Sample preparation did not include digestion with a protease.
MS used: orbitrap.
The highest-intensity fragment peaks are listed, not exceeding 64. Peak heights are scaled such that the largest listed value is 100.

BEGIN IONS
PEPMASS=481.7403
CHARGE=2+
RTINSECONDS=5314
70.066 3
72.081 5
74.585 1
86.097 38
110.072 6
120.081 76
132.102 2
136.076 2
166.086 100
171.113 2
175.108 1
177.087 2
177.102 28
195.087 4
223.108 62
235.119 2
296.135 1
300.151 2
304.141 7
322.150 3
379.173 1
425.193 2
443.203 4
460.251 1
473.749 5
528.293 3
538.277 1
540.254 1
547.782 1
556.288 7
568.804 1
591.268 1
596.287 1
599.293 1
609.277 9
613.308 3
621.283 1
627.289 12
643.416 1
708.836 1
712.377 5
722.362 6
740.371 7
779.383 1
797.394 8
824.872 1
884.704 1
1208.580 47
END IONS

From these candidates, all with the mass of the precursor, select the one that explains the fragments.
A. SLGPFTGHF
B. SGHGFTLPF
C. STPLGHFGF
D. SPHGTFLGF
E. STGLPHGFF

D, SPHGTFLGF.

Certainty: 0.99
Annotated peaks:
  166.086 y1+
  223.108 y2+
  322.150 b3+
  379.173 b4+
  627.289 b6+
  740.371 b7+
  797.394 b8+
  304.141 b3-H2O+
  609.277 b6-H2O+
  722.362 b7-H2O+
  779.383 b8-H2O+
  599.293 a6+
  712.377 a7+
  171.113 internal LG
  195.087 internal HG
  235.119 internal PH
  296.135 internal HGT
  443.203 internal HGTF
  540.254 internal PHGTF
  70.066 P immonium
  86.097 L/I immonium
  110.072 H immonium
  120.081 F immonium